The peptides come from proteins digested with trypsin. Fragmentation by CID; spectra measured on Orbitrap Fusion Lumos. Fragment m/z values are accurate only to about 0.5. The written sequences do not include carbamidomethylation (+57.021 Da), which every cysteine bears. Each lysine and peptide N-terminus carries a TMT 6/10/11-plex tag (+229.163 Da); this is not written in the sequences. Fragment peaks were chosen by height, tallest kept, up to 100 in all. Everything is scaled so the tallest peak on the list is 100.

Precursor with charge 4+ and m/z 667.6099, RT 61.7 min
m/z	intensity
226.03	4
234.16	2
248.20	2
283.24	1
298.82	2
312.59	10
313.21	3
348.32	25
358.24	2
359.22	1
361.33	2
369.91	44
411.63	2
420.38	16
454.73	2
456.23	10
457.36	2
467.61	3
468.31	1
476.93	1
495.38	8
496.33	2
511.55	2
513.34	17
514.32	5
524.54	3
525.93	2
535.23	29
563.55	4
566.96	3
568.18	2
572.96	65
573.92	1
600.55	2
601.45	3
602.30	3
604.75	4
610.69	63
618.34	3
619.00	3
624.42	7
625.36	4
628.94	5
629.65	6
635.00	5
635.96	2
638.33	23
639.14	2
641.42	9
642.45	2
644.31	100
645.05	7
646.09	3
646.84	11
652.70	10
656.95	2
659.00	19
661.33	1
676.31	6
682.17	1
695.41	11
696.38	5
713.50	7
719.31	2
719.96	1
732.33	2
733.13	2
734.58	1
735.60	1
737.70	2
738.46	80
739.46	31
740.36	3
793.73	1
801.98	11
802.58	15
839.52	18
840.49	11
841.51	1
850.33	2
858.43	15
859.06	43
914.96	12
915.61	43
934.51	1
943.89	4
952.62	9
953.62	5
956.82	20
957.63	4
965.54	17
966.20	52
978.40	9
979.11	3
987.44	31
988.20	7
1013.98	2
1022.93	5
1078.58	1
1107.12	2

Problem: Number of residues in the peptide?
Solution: 22 residues in total.

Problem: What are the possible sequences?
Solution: QHEAPSNRPLNELLTPQGPSPR
Confidence: almost certain, 99%

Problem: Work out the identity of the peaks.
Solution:
b4²⁺: 348.32
b1: 358.24
y7²⁺: 369.91
y8²⁺: 420.38
y4: 456.23
y4+i: 457.36
b2: 495.38
b2+i: 496.33
y5: 513.34
y5+i: 514.32
b12³⁺: 535.23
b13³⁺: 572.96
b14³⁺: 610.69
y6: 641.42
y6+i: 642.45
b15³⁺: 644.31
b4: 695.41
b4+i: 696.38
y7: 738.46
y7+i: 739.46
b12²⁺: 801.98
y8: 839.52
y8+i: 840.49
b13²⁺: 858.43
b14²⁺: 914.96
y9: 952.62
y9+i: 953.62
b15-H2O²⁺: 956.82
b15²⁺ or a7: 965.54
y18²⁺: 987.44

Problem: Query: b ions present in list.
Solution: b1, b2, b4, b12, b13, b14 and b15.